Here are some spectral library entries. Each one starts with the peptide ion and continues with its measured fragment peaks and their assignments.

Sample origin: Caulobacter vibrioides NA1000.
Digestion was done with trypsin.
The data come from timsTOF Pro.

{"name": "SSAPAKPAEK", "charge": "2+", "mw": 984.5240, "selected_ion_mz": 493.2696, "mass": [228.10, 255.11, 258.15, 276.15, 297.19, 298.14, 304.16, 316.15, 347.20, 397.23, 426.23, 444.25, 465.28, 530.26, 554.33, 555.33, 568.28, 572.34, 594.33, 600.30, 612.34, 643.38, 655.31, 665.36, 683.31, 715.34, 722.42, 740.43, 793.45, 811.47, 812.36, 828.42, 839.43, 871.44, 898.50, 942.50, 967.50, 968.43, 984.53, 986.46], "ab": [3, 2, 2, 3, 5, 4, 3, 2, 2, 2, 3, 32, 2, 2, 1, 2, 2, 13, 9, 2, 3, 19, 2, 3, 5, 3, 10, 100, 2, 29, 2, 3, 2, 9, 4, 3, 9, 2, 53, 50], "assignment": ["b3-18", "", "y2-18", "y2", "int PAK", "int PAE", "", "", "", "", "y4-18", "y4", "int PAKPA", "", "y5-18", "", "", "y5", "int PAKPAE", "", "", "y6", "", "", "", "", "y7-18", "y7", "y8-18", "y8", "", "", "b9", "", "y9", "", "", "", "", ""]}
Probability correct: 0.99